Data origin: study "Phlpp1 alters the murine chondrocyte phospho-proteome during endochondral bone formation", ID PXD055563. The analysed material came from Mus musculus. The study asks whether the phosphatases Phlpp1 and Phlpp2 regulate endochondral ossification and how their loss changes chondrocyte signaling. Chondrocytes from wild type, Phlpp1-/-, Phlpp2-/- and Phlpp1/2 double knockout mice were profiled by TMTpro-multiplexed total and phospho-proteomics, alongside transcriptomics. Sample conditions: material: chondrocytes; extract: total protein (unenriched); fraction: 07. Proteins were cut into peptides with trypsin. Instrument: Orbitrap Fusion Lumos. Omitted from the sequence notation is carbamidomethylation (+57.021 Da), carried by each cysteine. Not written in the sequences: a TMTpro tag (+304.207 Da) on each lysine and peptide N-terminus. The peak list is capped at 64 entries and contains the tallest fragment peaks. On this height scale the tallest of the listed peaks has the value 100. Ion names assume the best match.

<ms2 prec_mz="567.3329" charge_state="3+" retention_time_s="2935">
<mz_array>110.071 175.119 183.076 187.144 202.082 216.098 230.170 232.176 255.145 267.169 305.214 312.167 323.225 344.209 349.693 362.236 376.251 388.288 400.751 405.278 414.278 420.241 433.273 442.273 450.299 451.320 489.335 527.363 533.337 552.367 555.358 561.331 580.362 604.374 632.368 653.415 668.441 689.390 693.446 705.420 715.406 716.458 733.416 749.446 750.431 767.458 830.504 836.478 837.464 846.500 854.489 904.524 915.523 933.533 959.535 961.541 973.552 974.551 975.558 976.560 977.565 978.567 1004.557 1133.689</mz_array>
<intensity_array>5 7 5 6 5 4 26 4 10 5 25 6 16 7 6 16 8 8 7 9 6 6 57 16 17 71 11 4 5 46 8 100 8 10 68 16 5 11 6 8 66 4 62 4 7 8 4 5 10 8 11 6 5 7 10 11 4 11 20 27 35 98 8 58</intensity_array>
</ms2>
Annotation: {"int. SN": 202.082, "int. NT": 216.098, "tag ion": 305.214, "b1": 362.236, "a2": 405.278, "b2": 433.273, "y1": 451.320, "a3": 533.337, "y2": 552.367, "b3": 561.331, "a4": 604.374, "b4": 632.368, "y3": 653.415, "a5": 705.420, "b5-H2O": 715.406, "b5": 733.416, "y4-H2O": 749.446, "y4-NH3": 750.431, "y4": 767.458, "y5-H2O": 836.478, "y5-NH3": 837.464, "b6": 846.500, "y5": 854.489, "b7-H2O": 915.523, "b7": 933.533}
Plausible peptides:
  GAQATLSNTTK [firm]
Theoretical neutral mass: 1698.9761 Da
Share of listed intensity explained: 55%
Backbone bonds with an ion: 10 of 10
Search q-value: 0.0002
Protein match: Protein flightless-1 homolog (Flii, Q9JJ28)
Residues: 661-671
Precursor neutral mass: 1698.977 Da
Residues whose order the peaks leave open: none